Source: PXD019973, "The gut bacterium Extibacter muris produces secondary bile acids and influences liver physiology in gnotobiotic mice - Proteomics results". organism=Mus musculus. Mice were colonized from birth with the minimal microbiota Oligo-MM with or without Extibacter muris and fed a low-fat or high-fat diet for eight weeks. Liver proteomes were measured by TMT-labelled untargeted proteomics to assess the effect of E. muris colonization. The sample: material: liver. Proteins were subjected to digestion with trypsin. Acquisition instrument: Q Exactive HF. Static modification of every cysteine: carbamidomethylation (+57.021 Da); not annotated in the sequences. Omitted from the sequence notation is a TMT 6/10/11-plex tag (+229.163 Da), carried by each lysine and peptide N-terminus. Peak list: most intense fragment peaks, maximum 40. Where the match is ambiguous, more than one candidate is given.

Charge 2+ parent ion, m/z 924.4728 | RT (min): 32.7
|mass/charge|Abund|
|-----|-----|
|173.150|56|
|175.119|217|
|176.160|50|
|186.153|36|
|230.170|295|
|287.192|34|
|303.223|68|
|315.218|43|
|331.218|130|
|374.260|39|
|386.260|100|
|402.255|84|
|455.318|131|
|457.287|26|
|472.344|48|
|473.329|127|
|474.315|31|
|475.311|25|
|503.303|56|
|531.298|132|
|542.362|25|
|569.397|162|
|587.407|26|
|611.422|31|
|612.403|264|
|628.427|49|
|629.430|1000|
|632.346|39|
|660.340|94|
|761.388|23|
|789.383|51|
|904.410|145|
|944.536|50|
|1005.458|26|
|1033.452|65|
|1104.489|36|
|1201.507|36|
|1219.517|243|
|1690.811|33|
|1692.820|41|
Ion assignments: {"175.12": "y1+", "629.43": "y3+", "944.54": "y6+", "331.22": "b1+", "402.26": "b2+", "531.30": "b3+", "660.34": "b4+", "789.38": "b5+", "904.41": "b6+", "1033.45": "b7+", "1104.49": "b8+", "1219.52": "b9+", "611.42": "y3-H2O+", "612.40": "y3-NH3+", "1201.51": "b9-H2O+", "303.22": "a1+", "374.26": "a2+", "503.30": "a3+", "632.35": "a4+", "761.39": "a5+", "1005.46": "a7+", "455.32": "PK internal", "230.17": "tag ion"}
Candidate sequences:
1. TAEEEDEADPKR (high)
Formula: C71[13C]8H128N18[15N]2O30
Mass error: -0.2 ppm
Explained intensity: 78%
Source protein: Parathymosin (Ptms, Q9D0J8)
Observed mass: 1846.931 Da